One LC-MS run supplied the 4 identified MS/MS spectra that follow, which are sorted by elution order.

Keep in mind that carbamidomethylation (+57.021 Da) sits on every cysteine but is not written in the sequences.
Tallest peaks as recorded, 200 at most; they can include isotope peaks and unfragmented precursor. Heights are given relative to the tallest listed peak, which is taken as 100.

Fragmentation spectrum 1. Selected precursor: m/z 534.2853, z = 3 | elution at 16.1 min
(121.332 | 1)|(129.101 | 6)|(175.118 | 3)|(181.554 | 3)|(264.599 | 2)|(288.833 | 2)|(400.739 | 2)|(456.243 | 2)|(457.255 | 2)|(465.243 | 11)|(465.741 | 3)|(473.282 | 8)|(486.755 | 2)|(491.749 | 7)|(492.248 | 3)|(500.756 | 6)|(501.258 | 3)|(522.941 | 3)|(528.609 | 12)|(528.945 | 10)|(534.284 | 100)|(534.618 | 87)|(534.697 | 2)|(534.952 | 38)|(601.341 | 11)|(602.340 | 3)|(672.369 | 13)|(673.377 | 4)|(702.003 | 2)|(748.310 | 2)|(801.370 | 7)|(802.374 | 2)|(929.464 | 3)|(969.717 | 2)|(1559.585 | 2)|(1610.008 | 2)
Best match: KREEEEKAQQVAR
Assignment confidence: 90%
Other possibilities: none found
Precursor mass error: +0.7 ppm
Protein's organism: Homo sapiens
Measured neutral mass: 1599.834 Da
Peak labels: 175.12 -> y1 +R, 473.28 -> y4 +QVA, 601.34 -> y5 +Q, 672.37 -> y6 +A, 400.74 -> y7 2+ +K, 801.37 -> b6, 929.46 -> b7 +K, 500.76 -> b8 2+ +A, 491.75 -> b8-H2O 2+, 528.61 -> precursor-NH3 3+, 534.28 -> precursor 3+, 492.25 -> b8-H2O 2+ iso1, 501.26 -> b8 2+ iso1, 528.95 -> precursor-NH3 3+ iso1, 534.62 -> precursor 3+ iso1, 534.95 -> precursor 3+ iso2, 602.34 -> y5 iso1, 673.38 -> y6 iso1, 802.37 -> b6 iso1

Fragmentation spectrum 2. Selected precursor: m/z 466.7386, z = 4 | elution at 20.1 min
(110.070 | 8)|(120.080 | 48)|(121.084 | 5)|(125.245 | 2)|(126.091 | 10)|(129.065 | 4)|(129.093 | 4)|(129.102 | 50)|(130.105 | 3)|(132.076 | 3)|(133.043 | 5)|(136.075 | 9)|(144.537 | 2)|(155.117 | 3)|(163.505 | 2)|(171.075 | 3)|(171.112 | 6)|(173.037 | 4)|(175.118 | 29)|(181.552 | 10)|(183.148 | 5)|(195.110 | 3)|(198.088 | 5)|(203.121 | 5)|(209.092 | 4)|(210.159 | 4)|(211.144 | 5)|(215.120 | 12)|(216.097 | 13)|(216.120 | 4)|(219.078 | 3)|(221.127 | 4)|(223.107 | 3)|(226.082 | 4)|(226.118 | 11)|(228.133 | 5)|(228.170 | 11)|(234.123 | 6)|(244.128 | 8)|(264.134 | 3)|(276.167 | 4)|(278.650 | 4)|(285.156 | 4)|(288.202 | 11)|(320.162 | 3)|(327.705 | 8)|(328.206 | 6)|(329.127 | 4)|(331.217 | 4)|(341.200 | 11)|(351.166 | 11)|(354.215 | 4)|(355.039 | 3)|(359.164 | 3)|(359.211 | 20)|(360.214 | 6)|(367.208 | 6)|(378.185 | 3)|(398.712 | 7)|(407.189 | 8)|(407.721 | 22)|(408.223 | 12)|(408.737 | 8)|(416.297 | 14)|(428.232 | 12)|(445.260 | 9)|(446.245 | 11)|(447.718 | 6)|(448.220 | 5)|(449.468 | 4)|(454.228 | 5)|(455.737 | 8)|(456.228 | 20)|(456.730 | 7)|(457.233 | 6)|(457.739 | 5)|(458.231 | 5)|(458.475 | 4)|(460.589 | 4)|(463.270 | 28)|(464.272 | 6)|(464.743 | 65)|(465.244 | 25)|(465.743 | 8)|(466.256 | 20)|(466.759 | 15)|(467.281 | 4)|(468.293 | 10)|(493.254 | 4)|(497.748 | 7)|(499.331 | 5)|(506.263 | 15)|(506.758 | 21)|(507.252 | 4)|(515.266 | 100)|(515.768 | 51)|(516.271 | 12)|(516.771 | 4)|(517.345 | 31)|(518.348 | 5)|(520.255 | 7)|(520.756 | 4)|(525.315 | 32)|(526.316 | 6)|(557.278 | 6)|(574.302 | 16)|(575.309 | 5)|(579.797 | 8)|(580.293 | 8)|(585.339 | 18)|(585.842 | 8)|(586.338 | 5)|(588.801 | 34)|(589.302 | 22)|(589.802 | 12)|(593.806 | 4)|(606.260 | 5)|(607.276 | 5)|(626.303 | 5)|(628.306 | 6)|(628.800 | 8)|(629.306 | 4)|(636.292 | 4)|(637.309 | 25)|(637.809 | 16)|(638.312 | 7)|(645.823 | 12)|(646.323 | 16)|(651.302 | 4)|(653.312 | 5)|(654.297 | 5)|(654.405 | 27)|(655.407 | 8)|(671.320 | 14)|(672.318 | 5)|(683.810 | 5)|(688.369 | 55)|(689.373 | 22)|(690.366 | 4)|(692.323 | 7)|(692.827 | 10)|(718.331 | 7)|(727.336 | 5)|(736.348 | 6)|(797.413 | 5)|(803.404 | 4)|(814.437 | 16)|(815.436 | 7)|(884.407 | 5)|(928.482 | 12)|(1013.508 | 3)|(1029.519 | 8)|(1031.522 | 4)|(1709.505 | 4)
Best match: KVMSQNFTNCHTKIR
Assignment confidence: 99%
Other possibilities: none found
Precursor mass error: +0.5 ppm
Protein's organism: Homo sapiens
Measured neutral mass: 1862.925 Da
Peak labels: 175.12 -> y1 +R, 288.20 -> y2 +I, 416.30 -> y3 +K, 517.35 -> y4 +T, 654.41 -> y5 +H, 327.71 -> y5 2+, 814.44 -> y6 +C, 407.72 -> y6 2+, 928.48 -> y7 +N, 464.74 -> y7 2+, 1029.52 -> y8 +T, 515.27 -> y8 2+, 588.80 -> y9 2+ +F, 645.82 -> y10 2+ +N, 228.17 -> b2 +KV, 359.21 -> b3 +M, 446.25 -> b4 +S, 574.30 -> b5 +Q, 499.33 -> y4-H2O, 797.41 -> y6-NH3, 398.71 -> y6-H2O 2+, 455.74 -> y7-H2O 2+, 456.23 -> y7-NH3 2+, 506.26 -> y8-H2O 2+, 506.76 -> y8-NH3 2+, 579.80 -> y9-H2O 2+, 637.31 -> y10-NH3 2+, 210.16 -> b2-H2O, 211.14 -> b2-NH3, 341.20 -> b3-H2O, 428.23 -> b4-H2O, 557.28 -> b5-NH3, 278.65 -> b5-H2O 2+, 671.32 -> b6-NH3, 331.22 -> a3, 198.09 -> int(SQ-H2O), 216.10 -> int(SQ), 219.08 -> int(MS), 367.21 -> int(HTK), 110.07 -> imm H, 120.08 -> imm F, 133.04 -> imm C(cam), 121.08 -> imm F iso1, 328.21 -> y5 2+ iso1, 360.21 -> b3 iso1, 408.22 -> y6 2+ iso1, 456.73 -> y7-NH3 2+ iso1, 457.23 -> y7-NH3 2+ iso2, 457.74 -> y7-NH3 2+ iso3, 465.24 -> y7 2+ iso1, 465.74 -> y7 2+ iso2, 515.77 -> y8 2+ iso1, 516.27 -> y8 2+ iso2, 516.77 -> y8 2+ iso3, 518.35 -> y4 iso1, 575.31 -> b5 iso1, 589.30 -> y9 2+ iso1, 589.80 -> y9 2+ iso2, 637.81 -> y10-NH3 2+ iso1, 638.31 -> y10-NH3 2+ iso2, 646.32 -> y10 2+ iso1, 655.41 -> y5 iso1, 672.32 -> b6-NH3 iso1, 815.44 -> y6 iso1

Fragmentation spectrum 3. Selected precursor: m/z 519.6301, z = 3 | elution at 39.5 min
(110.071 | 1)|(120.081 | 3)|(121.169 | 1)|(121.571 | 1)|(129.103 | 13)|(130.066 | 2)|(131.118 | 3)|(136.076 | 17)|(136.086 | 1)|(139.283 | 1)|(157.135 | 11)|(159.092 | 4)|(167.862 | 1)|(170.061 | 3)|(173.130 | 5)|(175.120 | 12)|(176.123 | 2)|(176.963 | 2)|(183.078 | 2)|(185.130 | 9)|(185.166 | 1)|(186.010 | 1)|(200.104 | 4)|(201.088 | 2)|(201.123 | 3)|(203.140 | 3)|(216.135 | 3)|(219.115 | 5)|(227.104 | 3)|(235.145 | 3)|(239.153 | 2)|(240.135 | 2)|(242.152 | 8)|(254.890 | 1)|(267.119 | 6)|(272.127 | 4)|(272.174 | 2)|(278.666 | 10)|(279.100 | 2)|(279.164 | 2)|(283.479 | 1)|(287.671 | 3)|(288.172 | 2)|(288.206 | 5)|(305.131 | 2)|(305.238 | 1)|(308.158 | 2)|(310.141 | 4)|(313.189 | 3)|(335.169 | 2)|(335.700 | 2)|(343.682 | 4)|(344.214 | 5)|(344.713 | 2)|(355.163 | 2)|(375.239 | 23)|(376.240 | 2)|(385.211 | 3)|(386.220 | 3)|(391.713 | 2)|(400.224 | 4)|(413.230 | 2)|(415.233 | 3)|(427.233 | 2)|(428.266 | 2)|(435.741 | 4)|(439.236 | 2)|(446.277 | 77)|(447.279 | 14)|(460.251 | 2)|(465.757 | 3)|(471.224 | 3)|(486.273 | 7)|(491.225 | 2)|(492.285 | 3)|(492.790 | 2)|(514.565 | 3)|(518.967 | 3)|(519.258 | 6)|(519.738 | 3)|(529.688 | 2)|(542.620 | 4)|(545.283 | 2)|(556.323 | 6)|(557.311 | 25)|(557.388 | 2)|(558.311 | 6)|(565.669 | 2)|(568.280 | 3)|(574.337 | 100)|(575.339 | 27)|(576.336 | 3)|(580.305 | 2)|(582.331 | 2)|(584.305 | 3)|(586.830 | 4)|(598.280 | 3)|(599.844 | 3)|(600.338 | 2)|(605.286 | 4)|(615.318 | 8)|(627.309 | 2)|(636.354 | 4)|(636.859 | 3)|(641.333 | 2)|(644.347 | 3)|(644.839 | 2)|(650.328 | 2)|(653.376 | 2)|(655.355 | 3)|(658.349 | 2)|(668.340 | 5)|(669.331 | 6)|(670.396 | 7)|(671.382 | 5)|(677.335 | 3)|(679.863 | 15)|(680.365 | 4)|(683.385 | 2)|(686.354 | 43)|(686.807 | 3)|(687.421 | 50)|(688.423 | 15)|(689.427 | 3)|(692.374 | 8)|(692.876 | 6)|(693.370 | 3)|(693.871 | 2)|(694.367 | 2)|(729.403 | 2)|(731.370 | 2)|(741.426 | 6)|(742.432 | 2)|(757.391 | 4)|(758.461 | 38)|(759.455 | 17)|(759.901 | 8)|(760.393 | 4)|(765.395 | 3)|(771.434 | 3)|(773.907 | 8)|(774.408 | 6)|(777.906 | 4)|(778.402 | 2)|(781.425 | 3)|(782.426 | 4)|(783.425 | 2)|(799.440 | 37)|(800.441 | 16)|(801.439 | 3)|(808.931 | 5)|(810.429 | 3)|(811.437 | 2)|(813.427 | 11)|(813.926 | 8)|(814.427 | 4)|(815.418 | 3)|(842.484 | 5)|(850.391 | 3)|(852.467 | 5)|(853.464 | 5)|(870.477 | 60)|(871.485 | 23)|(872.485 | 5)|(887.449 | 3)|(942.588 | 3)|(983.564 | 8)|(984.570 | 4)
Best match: SKAQAEALALQASLR
Assignment confidence: 95%
Other possibilities: none found
Precursor mass error: +0.2 ppm
Protein's organism: Homo sapiens
Measured neutral mass: 1555.868 Da
Peak labels: 175.12 -> y1 +R, 288.21 -> y2 +L, 375.24 -> y3 +S, 446.28 -> y4 +A, 574.34 -> y5 +Q, 287.67 -> y5 2+, 687.42 -> y6 +L, 344.21 -> y6 2+, 758.46 -> y7 +A, 942.59 -> y9 +AL, 671.38 -> y13 2+, 216.14 -> b2 +SK, 415.23 -> b4 +AQ, 486.27 -> b5 +A, 615.32 -> b6 +E, 308.16 -> b6 2+, 686.35 -> b7 +A, 343.68 -> b7 2+, 799.44 -> b8 +L, 400.22 -> b8 2+, 870.48 -> b9 +A, 435.74 -> b9 2+, 983.56 -> b10 +L, 492.29 -> b10 2+, 428.27 -> y4-H2O, 556.32 -> y5-H2O, 557.31 -> y5-NH3, 278.67 -> y5-H2O 2+, 670.40 -> y6-NH3, 335.70 -> y6-NH3 2+, 741.43 -> y7-NH3, 668.34 -> b7-H2O, 669.33 -> b7-NH3, 335.17 -> b7-NH3 2+, 781.43 -> b8-H2O, 391.71 -> b8-NH3 2+, 852.47 -> b9-H2O, 427.23 -> b9-NH3 2+, 683.39 -> b14-NH3 2+, 842.48 -> a9, 157.14 -> int(AL-CO), 183.08 -> int(AE-H2O), 185.13 -> int(AL), 200.10 -> int(AQ), 201.09 -> int(AE), 242.15 -> int(LQ), 272.13 -> int(AEA), 313.19 -> int(ALQ), 385.21 -> int(AEAL), 176.12 -> y1 iso1, 288.17 -> y5 2+ iso1, 344.71 -> y6 2+ iso1, 376.24 -> y3 iso1, 447.28 -> y4 iso1, 492.79 -> b10 2+ iso1, 558.31 -> y5-NH3 iso1, 575.34 -> y5 iso1, 688.42 -> y6 iso1, 689.43 -> y6 iso2, 742.43 -> y7-NH3 iso1, 800.44 -> b8 iso1, 801.44 -> b8 iso2, 853.46 -> b9-H2O iso1, 871.49 -> b9 iso1, 872.49 -> b9 iso2, 984.57 -> b10 iso1

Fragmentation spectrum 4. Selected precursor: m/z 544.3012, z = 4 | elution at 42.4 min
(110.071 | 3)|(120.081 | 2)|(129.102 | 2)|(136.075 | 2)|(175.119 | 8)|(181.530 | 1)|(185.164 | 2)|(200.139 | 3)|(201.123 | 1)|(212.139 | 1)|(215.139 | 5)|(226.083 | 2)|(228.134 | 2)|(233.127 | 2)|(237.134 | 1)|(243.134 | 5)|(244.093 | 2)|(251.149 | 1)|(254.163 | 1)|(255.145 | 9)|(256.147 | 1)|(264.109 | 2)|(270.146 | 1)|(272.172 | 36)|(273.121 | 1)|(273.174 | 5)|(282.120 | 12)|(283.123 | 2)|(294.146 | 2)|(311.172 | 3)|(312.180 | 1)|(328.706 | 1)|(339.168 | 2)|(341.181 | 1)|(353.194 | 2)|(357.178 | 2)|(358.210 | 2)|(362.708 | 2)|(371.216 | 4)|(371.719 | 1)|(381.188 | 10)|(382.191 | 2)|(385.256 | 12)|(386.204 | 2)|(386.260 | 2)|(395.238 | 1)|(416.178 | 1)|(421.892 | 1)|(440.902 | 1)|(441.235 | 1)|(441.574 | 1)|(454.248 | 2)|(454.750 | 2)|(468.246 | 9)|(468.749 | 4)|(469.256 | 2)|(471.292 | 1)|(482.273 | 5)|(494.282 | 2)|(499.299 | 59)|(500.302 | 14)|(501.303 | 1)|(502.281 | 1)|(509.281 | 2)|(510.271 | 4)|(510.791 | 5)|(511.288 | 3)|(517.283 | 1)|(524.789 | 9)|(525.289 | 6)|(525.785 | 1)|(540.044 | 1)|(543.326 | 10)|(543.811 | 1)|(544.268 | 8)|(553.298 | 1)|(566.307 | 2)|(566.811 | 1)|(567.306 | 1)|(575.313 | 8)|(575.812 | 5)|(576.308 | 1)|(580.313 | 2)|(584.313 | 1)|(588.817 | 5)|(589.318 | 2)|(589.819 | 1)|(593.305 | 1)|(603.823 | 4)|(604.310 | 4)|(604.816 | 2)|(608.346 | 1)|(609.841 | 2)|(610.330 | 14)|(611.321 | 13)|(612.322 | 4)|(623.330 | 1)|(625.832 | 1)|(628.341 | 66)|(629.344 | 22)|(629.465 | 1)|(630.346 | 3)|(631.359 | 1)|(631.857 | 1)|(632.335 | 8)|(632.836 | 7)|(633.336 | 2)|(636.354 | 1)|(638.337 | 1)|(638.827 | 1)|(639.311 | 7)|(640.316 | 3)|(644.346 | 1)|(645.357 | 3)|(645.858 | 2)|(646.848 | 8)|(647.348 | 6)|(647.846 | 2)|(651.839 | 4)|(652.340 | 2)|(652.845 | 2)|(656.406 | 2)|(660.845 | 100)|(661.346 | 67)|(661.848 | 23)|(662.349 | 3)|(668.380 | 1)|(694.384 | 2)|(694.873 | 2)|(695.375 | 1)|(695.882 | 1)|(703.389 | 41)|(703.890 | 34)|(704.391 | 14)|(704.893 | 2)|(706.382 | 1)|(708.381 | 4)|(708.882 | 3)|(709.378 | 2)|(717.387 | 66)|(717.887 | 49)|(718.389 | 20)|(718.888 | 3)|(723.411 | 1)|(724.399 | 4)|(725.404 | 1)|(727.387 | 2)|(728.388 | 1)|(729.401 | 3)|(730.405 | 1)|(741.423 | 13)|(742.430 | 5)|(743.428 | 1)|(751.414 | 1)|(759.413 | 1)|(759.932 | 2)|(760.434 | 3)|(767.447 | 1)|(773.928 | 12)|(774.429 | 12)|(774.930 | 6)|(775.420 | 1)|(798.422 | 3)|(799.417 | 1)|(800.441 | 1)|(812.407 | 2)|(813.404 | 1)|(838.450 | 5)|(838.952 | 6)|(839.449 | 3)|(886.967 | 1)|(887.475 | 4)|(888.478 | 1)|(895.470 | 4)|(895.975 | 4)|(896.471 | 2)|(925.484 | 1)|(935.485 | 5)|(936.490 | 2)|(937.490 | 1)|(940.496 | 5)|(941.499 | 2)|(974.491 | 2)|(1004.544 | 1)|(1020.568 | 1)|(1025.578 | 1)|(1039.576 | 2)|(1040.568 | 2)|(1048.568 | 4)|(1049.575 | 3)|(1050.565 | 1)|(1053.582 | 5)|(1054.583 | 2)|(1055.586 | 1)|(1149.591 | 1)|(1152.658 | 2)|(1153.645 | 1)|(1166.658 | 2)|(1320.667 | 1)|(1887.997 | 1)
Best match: SGHVKAFAHITGGGLLENIPR
Assignment confidence: 99%
Other possibilities: none found
Precursor mass error: +0.0 ppm
Protein's organism: Homo sapiens
Measured neutral mass: 2173.176 Da
Peak labels: 175.12 -> y1 +R, 272.17 -> y2 +P, 385.26 -> y3 +I, 499.30 -> y4 +N, 628.34 -> y5 +E, 741.42 -> y6 +L, 371.22 -> y6 2+, 1025.58 -> y10, 724.40 -> y14 2+, 282.12 -> b3 +SGH, 381.19 -> b4 +V, 509.28 -> b5 +K, 255.15 -> b5 2+, 727.39 -> b7 +AF, 243.13 -> b7 3+, 798.42 -> b8 +A, 935.49 -> b9 +H, 468.25 -> b9 2+, 1048.57 -> b10 +I, 524.79 -> b10 2+, 575.31 -> b11 2+ +T, 603.82 -> b12 2+ +G, 632.34 -> b13 2+ +G, 421.89 -> b13 3+, 660.85 -> b14 2+ +G, 440.90 -> b14 3+, 717.39 -> b15 2+ +L, 773.93 -> b16 2+ +L, 838.45 -> b17 2+ +E, 895.47 -> b18 2+ +N, 254.16 -> y2-H2O, 482.27 -> y4-NH3, 610.33 -> y5-H2O, 611.32 -> y5-NH3, 723.41 -> y6-H2O, 264.11 -> b3-H2O, 566.31 -> b11-H2O 2+, 623.33 -> b13-H2O 2+, 651.84 -> b14-H2O 2+, 708.38 -> b15-H2O 2+, 353.19 -> a4, 1020.57 -> a10, 540.04 -> precursor-NH3 4+, 725.40 -> precursor 3+, 200.14 -> int(KA), 215.14 -> int(IT), 226.08 -> int(EN-H2O), 228.13 -> int(NI), 237.13 -> int(HV), 244.09 -> int(EN), 251.15 -> int(HI), 273.12 -> int(TGGG), 339.17 -> int(LEN-H2O), 357.18 -> int(LEN), 469.26 -> int(FAHI), 110.07 -> imm H, 120.08 -> imm F, 273.17 -> y2 iso1, 283.12 -> b3 iso1, 371.72 -> y6 2+ iso1, 382.19 -> b4 iso1, 386.26 -> y3 iso1, 441.24 -> b14 3+ iso1, 468.75 -> b9 2+ iso1, 500.30 -> y4 iso1, 501.30 -> y4 iso2, 525.29 -> b10 2+ iso1, 566.81 -> b11-H2O 2+ iso1, 575.81 -> b11 2+ iso1, 576.31 -> b11 2+ iso2, 612.32 -> y5-NH3 iso1, 629.34 -> y5 iso1, 630.35 -> y5 iso2, 632.84 -> b13 2+ iso1, 633.34 -> b13 2+ iso2, 652.34 -> b14-H2O 2+ iso1, 652.85 -> b14-H2O 2+ iso2, 661.35 -> b14 2+ iso1, 661.85 -> b14 2+ iso2, 662.35 -> b14 2+ iso3, 708.88 -> b15-H2O 2+ iso1, 709.38 -> b15-H2O 2+ iso2, 717.89 -> b15 2+ iso1, 718.39 -> b15 2+ iso2, 718.89 -> b15 2+ iso3, 728.39 -> b7 iso1, 742.43 -> y6 iso1, 743.43 -> y6 iso2, 774.43 -> b16 2+ iso1, 774.93 -> b16 2+ iso2, 838.95 -> b17 2+ iso1, 839.45 -> b17 2+ iso2, 895.98 -> b18 2+ iso1, 896.47 -> b18 2+ iso2, 936.49 -> b9 iso1, 937.49 -> b9 iso2, 1049.58 -> b10 iso1

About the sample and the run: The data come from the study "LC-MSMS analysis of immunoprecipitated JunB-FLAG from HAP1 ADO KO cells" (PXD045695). Sampled organism(s): Homo sapiens. The study asks whether N-terminal cysteine proteins are acetylated by NatA or oxidised by the oxygen-sensing enzyme ADO. Here, FLAG-tagged JunB was immunoprecipitated from ADO knockout HAP1 cells treated with control siRNA or siRNA against NAA10 or NAA20, with two biological replicates each. The JunB N-terminal acetylation status was then determined by LC-MS/MS. Recorded for this sample: strain: HAP1; material: cells; genotype: ADO knockout, transfected with JUNB-FLAG plasmid; health: chronic myelogenous leukemia derived cell line; treatment: non-targeting control siRNA; dose: 25 nM siRNA; medium: IMDM; extract: JUNB-FLAG immunoprecipitation (Flag-Trap), Arg-C digest. Spectra from Orbitrap Eclipse, fragmentation method HCD.